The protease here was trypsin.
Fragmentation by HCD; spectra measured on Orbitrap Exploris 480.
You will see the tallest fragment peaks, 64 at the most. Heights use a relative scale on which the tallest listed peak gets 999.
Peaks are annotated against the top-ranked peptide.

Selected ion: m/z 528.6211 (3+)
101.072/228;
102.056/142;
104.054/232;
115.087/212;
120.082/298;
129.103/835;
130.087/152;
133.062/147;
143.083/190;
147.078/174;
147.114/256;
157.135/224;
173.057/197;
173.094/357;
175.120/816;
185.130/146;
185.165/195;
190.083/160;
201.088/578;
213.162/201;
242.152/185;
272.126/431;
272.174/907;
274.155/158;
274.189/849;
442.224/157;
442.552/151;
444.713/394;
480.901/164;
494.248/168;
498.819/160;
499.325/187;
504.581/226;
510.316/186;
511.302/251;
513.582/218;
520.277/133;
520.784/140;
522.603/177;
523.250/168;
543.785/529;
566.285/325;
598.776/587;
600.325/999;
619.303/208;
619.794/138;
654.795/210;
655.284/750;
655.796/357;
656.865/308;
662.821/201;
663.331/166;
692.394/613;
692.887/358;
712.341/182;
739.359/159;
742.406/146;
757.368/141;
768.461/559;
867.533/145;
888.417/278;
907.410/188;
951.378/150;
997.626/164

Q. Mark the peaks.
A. y10^2 at 600.325, y1 at 175.120, y12^2 at 692.394, b2 at 201.088, y9^2 at 543.785, b3 at 272.126, y7^2 at 444.713, a2 at 173.094, y11^2 at 656.865, y7 at 888.417, y8^2 at 494.248, y4^2 at 274.155, imm(E) at 102.056

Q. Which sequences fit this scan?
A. AEAIIVVPDEESRR
Match probability: 0.99